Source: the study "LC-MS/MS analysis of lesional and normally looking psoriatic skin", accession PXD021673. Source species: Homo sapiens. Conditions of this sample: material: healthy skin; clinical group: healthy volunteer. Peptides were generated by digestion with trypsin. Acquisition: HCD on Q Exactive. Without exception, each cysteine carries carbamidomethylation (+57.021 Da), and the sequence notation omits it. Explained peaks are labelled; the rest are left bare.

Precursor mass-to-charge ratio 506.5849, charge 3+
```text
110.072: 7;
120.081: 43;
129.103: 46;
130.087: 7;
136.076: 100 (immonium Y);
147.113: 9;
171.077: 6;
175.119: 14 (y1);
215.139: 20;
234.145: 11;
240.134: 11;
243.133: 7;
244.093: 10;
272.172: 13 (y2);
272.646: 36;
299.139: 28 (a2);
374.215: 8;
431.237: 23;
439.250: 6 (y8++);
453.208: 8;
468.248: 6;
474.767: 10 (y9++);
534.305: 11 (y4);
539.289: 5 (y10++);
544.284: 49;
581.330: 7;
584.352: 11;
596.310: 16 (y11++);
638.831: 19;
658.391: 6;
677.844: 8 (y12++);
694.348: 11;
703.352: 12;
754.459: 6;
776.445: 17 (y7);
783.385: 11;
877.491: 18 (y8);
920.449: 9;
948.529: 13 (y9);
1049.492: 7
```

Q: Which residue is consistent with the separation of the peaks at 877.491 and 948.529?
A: Observed 71.038, residue mass 71.037, matched to alanine (A).

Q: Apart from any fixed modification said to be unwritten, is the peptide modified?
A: No modifications to list.

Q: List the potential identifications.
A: YYNEATGGKYVPR [0.99]